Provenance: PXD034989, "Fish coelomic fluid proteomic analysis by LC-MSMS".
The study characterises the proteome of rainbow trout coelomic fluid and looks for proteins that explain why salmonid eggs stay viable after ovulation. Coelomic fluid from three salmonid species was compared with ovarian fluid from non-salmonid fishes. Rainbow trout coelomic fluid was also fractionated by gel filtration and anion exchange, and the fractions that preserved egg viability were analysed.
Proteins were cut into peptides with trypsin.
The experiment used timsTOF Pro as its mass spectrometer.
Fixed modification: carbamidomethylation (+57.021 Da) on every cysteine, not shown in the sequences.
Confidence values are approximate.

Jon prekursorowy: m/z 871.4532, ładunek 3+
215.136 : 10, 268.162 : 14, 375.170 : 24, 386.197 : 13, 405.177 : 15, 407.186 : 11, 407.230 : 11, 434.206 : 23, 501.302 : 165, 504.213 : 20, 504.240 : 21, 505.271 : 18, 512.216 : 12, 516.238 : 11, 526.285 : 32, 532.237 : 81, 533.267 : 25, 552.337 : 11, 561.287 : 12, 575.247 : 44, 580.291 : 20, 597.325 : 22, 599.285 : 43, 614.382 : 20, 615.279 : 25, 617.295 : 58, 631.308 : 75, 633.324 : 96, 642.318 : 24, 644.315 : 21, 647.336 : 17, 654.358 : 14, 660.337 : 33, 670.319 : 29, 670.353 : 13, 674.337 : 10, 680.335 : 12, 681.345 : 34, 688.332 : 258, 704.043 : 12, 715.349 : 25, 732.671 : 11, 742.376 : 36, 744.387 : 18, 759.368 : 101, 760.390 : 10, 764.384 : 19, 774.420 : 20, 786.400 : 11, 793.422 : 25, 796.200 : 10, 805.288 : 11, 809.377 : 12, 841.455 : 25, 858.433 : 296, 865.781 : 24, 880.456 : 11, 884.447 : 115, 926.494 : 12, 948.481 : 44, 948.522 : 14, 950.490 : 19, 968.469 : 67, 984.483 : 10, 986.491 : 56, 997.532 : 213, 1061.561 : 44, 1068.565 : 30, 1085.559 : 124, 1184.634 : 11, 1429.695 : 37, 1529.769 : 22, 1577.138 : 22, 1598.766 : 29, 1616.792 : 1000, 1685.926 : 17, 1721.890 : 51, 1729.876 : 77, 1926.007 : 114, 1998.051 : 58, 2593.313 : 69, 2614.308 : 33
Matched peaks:
* 407.230 = y3+ +YPK
* 633.324 = y5+ +PE
* 858.433 = y7+ +PQ
* 986.491 = y8+ +Q
* 1085.559 = y9+ +V
* 1184.634 = y10+ +V
* 674.337 = y11++ +Y
* 504.213 = b4+
* 617.295 = b5+ +L
* 688.332 = b6+ +A
* 884.447 = b8+ +PV
* 997.532 = b9+ +I
* 968.469 = y8-H2O+
* 1598.766 = y14-NH3+
* 599.285 = b5-H2O+
* 670.319 = b6-H2O+
* 215.136 = a2+
* 660.337 = a6+
* 865.781 = precursor-NH3+++
* 375.170 = int. ITC
* 434.206 = int. NGYV
* 615.279 = int. PQPEY
Possible identities:
1) EITCLAPVIPNGYVVQPQPEYPK (prob. 99%)
PTMs: only the fixed ones
Molecular formula: C120H186N28O35S
Calculated monoisotopic mass: 2611.3356 Da
Precursor mass error: +0.8 ppm
Explained intensity: 36%
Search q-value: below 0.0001
Protein match: Sushi domain-containing protein (A0A8C2G7J7)
Position in protein: 202-224
Precursor neutral mass: 2611.338 Da
Apparently also in the isolation window: AVSQFFLSSCIPGISK (2+, m/z 870.95): y5+ 501.302, b5+ 533.267, y6+ 614.382, b6+ 680.335, y7+ 774.420, b7+ 793.422, b8+ 880.456, y9+ 948.481, y10+ 1061.561